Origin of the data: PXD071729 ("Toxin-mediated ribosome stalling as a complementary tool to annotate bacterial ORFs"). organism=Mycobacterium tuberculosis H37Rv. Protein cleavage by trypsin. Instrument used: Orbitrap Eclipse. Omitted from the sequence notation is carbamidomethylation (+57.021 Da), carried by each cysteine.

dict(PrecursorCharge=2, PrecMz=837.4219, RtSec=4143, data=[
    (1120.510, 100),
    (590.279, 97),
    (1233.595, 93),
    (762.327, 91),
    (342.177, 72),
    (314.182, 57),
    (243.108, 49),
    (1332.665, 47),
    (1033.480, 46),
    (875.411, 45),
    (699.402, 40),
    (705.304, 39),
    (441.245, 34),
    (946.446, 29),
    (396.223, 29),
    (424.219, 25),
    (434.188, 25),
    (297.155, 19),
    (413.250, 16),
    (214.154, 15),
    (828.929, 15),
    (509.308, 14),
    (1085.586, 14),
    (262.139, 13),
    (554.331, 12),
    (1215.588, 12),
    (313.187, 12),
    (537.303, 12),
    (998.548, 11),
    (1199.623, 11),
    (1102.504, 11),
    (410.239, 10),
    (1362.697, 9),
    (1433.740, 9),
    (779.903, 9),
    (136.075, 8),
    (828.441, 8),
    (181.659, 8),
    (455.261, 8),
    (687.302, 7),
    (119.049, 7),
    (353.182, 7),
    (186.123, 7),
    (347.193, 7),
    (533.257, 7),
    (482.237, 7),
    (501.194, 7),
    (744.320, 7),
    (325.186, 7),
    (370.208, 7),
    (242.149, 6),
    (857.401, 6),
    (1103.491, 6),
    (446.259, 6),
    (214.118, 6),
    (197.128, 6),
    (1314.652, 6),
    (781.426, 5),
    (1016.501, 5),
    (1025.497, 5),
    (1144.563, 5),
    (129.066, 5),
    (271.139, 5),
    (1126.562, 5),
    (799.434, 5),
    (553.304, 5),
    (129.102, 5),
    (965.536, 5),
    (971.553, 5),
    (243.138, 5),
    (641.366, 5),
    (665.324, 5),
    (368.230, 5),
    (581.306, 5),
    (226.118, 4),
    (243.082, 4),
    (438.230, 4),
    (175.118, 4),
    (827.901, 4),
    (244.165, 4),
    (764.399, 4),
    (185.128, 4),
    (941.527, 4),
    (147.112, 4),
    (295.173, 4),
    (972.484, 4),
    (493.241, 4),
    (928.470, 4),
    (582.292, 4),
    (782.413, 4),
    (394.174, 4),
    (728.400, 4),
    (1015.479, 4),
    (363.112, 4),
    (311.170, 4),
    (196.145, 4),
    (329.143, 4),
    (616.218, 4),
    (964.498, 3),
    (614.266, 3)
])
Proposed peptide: AGNVVLSSAIGN(deam)GVGDDK, 99%
Formula: C69H116N20O28
Calculated monoisotopic mass: 1672.8268 Da
Precursor mass error: +1.5 ppm
Backbone bonds with an ion: 15 of 17
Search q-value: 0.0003
Protein: Uncharacterized protein Rv2411c (Rv2411c, P9WLA9)
Protein's organism: Mycobacterium tuberculosis
Observed mass: 1672.829 Da
Residues whose order the peaks leave open: A1-G2, G15-D16
Explained peaks:
| m/z | ion |
|---|---|
| 129.066 | b_2 |
| 129.102 | y_1-H2O |
| 147.112 | y_1 |
| 185.128 | internal-AI |
| 186.123 | internal-NV-CO |
| 214.118 | internal-NV |
| 242.149 | internal-AIG |
| 243.108 | b_3 |
| 262.139 | y_2 |
| 271.139 | internal-GNV |
| 313.187 | internal-NVV |
| 314.182 | a_4 |
| 329.143 | internal-GN(deam)GV |
| 342.177 | b_4 |
| 370.208 | internal-GNVV |
| 413.250 | a_5 |
| 424.219 | b_5-NH3 |
| 434.188 | y_4 |
| 441.245 | b_5 |
| 533.257 | y_5 |
| 537.303 | b_6-NH3 |
| 554.331 | b_6 |
| 590.279 | y_6 |
| 641.366 | b_7 |
| 705.304 | y_7 |
| 728.400 | b_8 |
| 744.320 | y_8-H2O |
| 762.327 | y_8 |
| 781.426 | b_9-H2O |
| 799.434 | b_9 |
| 857.401 | y_9-H2O |
| 875.411 | y_9 |
| 946.446 | y_10 |
| 1033.480 | y_11 |
| 1102.504 | y_12-H2O |
| 1103.491 | y_12-NH3 |
| 1120.510 | y_12 |
| 1215.588 | y_13-H2O |
| 1233.595 | y_13 |
| 1314.652 | y_14-H2O |
| 1332.665 | y_14 |